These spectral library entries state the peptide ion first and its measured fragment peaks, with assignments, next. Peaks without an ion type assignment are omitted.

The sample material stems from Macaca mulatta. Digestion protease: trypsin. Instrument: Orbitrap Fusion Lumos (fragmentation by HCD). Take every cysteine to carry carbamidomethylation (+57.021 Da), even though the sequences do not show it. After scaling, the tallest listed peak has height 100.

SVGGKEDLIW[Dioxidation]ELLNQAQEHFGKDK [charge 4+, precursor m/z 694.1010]
159.091 12 W immonium
159.113 100 a2
187.108 24 b2
262.142 13 y2
447.258 15 y4
585.782 10 y10-NH3++
594.330 18 y5
651.323 55 y11++
673.322 21 b7
699.352 13 y12-NH3++
707.865 47 y12++
713.387 24 y6-H2O
764.406 38 y13++
768.396 12 b8-H2O
786.407 100 b8
819.924 22 y14-H2O++
828.929 55 y14++
829.431 70 y14++ iso1
860.434 11 y7
863.109 16 y22+++
899.492 65 b9
928.957 22 y15-H2O++
929.464 29 y15-H2O++ iso1
937.960 19 y15++
988.493 12 y8
1059.538 26 y9
1187.596 11 y10
Estimated confidence: 90%

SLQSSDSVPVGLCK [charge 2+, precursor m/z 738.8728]
129.102 23 y1-H2O
133.042 8 C(cam) immonium
173.129 44 a2
201.123 12 b2
307.143 21 y2
329.185 12 b3
477.248 28 y4
629.810 18 y12-H2O++
630.299 11 y12-NH3++
673.372 100 y6
859.463 13 y8
974.488 14 y9
1061.525 29 y10
1148.560 49 y11
Estimated confidence: 99%